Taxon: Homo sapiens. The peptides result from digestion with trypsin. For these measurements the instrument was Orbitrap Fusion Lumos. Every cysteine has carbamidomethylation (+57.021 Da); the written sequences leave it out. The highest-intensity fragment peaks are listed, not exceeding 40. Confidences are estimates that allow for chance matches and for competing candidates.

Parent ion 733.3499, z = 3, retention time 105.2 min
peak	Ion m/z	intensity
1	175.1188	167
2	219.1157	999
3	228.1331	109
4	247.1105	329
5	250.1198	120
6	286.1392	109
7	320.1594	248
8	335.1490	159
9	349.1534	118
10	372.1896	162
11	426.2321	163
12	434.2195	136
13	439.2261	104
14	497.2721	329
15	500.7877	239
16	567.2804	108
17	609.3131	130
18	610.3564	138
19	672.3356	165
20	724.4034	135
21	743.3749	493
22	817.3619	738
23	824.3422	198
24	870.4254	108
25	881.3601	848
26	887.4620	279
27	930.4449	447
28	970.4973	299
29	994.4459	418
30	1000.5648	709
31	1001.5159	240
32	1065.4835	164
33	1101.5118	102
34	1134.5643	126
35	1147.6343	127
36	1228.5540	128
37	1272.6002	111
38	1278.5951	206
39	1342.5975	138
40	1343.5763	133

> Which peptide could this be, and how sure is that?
{"M(ox)VPTINAINYALGNEM(ox)VCR": 0.99}

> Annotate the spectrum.
y1+ at 175.12, y2+ at 335.15, y3+ at 434.22, y6+ at 824.34, y7+ at 881.36, y8+ at 994.45, y9+ at 1065.48, y10+ at 1228.55, y11+ at 1342.60, b2+ at 247.11, b6+ at 672.34, b7+ at 743.37, b9+ at 970.50, y7-CH4SO+ at 817.36, y8-CH4SO+ at 930.44, y11-CH4SO+ at 1278.60, a2+ at 219.12, int IN at 228.13, int NYA at 349.15, int PTIN at 426.23, int PTINA at 497.27, int PTINAI at 610.36

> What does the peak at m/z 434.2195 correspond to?
m/z 434.2195 is due to y3+, that is, the last 3 residues (VCR), charge 1+.

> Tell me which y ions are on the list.
y1, y2, y3, y6, y7, y8, y9, y10 and y11.